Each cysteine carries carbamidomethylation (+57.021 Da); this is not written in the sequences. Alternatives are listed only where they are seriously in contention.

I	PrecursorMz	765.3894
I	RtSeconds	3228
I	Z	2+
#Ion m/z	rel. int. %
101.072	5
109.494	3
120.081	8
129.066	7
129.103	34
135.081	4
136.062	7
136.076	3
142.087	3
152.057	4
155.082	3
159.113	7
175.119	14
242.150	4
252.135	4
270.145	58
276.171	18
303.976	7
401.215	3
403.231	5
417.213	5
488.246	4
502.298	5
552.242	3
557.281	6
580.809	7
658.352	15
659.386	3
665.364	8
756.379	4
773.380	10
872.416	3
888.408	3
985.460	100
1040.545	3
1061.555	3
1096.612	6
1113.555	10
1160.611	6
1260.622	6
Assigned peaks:
175.119  y1 +R
401.215  y3 +PE
488.246  y4 +S
658.352  y6 +GI
773.380  y7 +D
888.408  y8 +D
985.460  y9 +P
1113.555  y10 +K
557.281  y10^2
1260.622  y11 +F
142.087  b1 +(fo)-I
270.145  b2 +Q
417.213  b3 +F
872.416  b7
252.135  b2-18
242.150  a2
756.379  p-18^2
276.171  internal FK
101.072  Q immonium
120.081  F immonium
Best hit: (fo)-IQFKPDDGISPER (85%)
Theoretical neutral mass: 1528.7522 Da; Mass error: +7.9 ppm; Share of listed intensity explained: 69%; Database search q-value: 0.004; Protein match: Far upstream element (FUSE) binding protein 3 (Fubp3, Q3TIX6); Organism: Mus musculus; Precursor neutral mass: 1528.764 Da; Order taken from the database: G8-I9, P11-E12

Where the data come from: The sample was obtained from Mus musculus. Digestion of the proteins employed trypsin. Fragmentation was done with HCD.